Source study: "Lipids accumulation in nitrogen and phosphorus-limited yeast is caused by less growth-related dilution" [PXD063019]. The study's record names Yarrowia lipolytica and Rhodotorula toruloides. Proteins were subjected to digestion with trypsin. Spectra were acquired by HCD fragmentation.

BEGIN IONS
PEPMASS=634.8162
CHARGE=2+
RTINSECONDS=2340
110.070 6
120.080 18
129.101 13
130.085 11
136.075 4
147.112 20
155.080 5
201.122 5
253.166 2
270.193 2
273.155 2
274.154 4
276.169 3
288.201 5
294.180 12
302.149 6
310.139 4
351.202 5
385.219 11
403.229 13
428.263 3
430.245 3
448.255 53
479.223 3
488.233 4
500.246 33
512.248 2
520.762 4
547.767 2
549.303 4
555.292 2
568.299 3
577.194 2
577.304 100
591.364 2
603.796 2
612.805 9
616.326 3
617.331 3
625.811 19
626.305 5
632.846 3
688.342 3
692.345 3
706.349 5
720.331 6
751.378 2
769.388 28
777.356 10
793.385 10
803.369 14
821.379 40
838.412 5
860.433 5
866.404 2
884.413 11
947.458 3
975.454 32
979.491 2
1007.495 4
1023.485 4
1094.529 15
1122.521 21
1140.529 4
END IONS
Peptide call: DLRDGYTPGFK, 0.99
Mods: none
Share of listed intensity explained: 83%
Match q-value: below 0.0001
Neutral mass: 1267.618 Da
Ion assignments:
ion	m/z
F immonium	120.080
y1-H2O+	129.101
y1-NH3+	130.085
Y immonium	136.075
y1+	147.112
internal PG	155.080
a2+	201.122
internal LR	270.193
y2-H2O+	276.169
y2+	294.180
internal PGF	302.149
y3+	351.202
b3+	385.219
y4-H2O+	430.245
y4+	448.255
b9-H2O++	479.223
b9++	488.233
b4+	500.246
y9-NH3++	512.248
y9++	520.762
y5+	549.303
y10-H2O++	568.299
y10++	577.304
p-H2O++	625.811
p-NH3++	626.305
b6+	720.331
y7-H2O+	751.378
y7+	769.388
a7+	793.385
b7-H2O+	803.369
b7+	821.379
y8-H2O+	866.404
y8+	884.413
a9+	947.458
b9+	975.454
y9-NH3+	1023.485
a10+	1094.529
b10+	1122.521